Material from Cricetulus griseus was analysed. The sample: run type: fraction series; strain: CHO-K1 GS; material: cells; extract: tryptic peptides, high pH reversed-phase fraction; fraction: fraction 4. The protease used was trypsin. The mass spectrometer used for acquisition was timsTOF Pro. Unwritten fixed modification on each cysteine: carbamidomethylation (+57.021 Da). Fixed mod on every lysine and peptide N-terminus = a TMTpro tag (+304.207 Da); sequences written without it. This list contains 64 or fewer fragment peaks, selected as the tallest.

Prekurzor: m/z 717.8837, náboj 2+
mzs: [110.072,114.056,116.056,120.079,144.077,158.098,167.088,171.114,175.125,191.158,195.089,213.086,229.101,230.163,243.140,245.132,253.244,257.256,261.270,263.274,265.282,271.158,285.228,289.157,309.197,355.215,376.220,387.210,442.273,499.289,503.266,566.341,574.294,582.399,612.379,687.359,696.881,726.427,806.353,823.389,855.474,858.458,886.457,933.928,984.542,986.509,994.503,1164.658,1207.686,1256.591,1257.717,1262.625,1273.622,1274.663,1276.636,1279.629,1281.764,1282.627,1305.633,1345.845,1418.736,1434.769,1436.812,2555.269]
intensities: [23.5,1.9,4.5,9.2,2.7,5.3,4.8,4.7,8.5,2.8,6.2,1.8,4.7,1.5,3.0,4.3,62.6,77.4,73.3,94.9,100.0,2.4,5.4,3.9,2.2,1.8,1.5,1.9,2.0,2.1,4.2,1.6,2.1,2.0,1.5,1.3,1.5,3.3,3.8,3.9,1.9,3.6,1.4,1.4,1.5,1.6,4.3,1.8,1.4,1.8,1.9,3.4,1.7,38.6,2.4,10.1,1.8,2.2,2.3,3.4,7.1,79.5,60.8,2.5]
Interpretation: HGINCFINR
Posterior probability: 0.90
PTMs: only the fixed ones; Formula: C56[13C]7H100N18[15N]2O16S; Bond coverage: 6 of 8; Protein match: T-complex protein 1 subunit beta (Cct2, G3HZ42); Species: Cricetulus griseus; Neutral mass: 1433.753 Da; Residues whose order the peaks leave open: F6-I7, N8-R9
Fragment annotation: 110.07: immonium H; 120.08: immonium F; 289.16: y2; 442.27: b1; 499.29: b2; 612.38: b3; 726.43: b4; 806.35: y6-NH3; 823.39: y6; 858.46: a5; 886.46: b5; 1434.77: precursor